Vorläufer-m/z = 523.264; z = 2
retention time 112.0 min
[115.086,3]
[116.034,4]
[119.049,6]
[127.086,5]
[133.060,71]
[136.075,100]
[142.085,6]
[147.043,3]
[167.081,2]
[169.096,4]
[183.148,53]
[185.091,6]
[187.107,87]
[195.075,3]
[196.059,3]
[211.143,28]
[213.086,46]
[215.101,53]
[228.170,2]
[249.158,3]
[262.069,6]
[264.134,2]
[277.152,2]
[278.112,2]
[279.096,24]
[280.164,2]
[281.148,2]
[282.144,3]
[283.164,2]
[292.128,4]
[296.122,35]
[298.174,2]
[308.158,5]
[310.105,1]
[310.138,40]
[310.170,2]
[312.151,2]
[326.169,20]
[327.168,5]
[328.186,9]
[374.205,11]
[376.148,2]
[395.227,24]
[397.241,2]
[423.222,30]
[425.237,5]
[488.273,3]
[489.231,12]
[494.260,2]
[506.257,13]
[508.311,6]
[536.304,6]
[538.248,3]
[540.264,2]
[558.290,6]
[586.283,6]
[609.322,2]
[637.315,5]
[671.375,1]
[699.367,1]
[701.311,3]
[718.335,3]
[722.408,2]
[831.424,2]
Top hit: DVLPDPIYN
Assignment confidence: 0.99
Modifications: none
Chemical formula: C48H72N10O16
Explained intensity: 84%
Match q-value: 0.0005
Source protein: Small ribosomal subunit protein uS7 (rpsG, P21469)
Taxon: Bacillus subtilis
Cleavage: one end was not made by the enzyme
Ions assigned: Y immonium 136.075; a2 187.107; y1 133.060; b2 215.101; int(LP-CO) 183.148; int(PD) 213.086; int(PDP) 310.138; y2 296.122; int(LPDP) 423.222; int(LP) 211.143; y2-NH3 279.096; int(LPD) 326.169; y4 506.257; y4-NH3 489.231; int(PIY) 374.205; b3 328.186; int(PDPIY) 586.283; int(PD-CO) 185.091; b4 425.237; b6 637.315; y1-NH3 116.034; y6 718.335; y6-NH3 701.311; int(IY-CO) 249.158; y7 831.424; a6 609.322; a4 397.241; b5 540.264; int(IY) 277.152; y2-H2O 278.112

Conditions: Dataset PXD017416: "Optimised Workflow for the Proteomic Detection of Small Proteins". Source species: Bacillus subtilis subsp. subtilis str. 168. Experimental condition: strain: 168 trp+; material: cells (intracellular proteins); extract: Lys-C digest; method: Q Exactive, HCD. Acquired with HCD fragmentation.